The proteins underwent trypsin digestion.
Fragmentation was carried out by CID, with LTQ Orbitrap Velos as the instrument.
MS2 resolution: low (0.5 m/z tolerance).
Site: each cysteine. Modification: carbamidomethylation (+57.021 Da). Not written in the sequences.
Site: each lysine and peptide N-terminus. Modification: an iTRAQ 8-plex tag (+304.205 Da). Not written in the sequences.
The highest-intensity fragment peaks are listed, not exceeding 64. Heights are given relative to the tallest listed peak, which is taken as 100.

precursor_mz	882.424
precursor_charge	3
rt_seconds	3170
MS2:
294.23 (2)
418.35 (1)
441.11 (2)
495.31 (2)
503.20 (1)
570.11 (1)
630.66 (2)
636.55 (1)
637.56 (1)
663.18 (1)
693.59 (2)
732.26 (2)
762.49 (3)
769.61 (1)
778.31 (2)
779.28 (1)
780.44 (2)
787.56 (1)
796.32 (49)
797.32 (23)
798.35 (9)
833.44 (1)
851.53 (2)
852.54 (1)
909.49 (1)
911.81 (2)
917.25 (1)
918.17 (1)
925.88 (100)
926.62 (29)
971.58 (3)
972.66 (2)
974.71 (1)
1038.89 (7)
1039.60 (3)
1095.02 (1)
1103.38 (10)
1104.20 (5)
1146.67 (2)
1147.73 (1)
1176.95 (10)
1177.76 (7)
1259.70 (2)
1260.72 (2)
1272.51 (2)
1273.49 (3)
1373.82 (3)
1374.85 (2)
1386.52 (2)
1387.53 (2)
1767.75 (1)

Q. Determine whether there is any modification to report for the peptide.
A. Yes. To be listed: oxidation on M3 and oxidation on M18.

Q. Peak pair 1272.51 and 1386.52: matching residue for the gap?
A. The distance between the peaks is 114.01, which fits the residue mass of asparagine (N), 114.04.

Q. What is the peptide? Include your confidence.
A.
* LQM[+15.9949]SVPGILNPHEIPEEM[+15.9949]CD (almost certain)

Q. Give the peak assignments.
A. 441.11 = y3 | 796.32 = y6 | 1272.51 = y10 | 1386.52 = y11 | 418.35 = b1 | 780.44 = b4 | 1146.67 = b8 | 1259.70 = b9 | 1373.82 = b10 | 925.88 = b14++ | 1038.89 = b16++ | 1103.38 = b17++ | 1176.95 = b18++ | 778.31 = y6-H2O | 762.49 = b4-H2O | 851.53 = a5 | 779.28 = y6-H2O iso1 | 797.32 = y6 iso1 | 1147.73 = b8 iso1 | 1260.72 = b9 iso1 | 1374.85 = b10 iso1 | 1387.53 = y11 iso1

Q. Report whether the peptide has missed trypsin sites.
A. There are none.

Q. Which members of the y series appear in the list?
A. y3, y6, y10 and y11.

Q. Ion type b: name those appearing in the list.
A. b1, b4, b8, b9, b10, b14, b16, b17 and b18.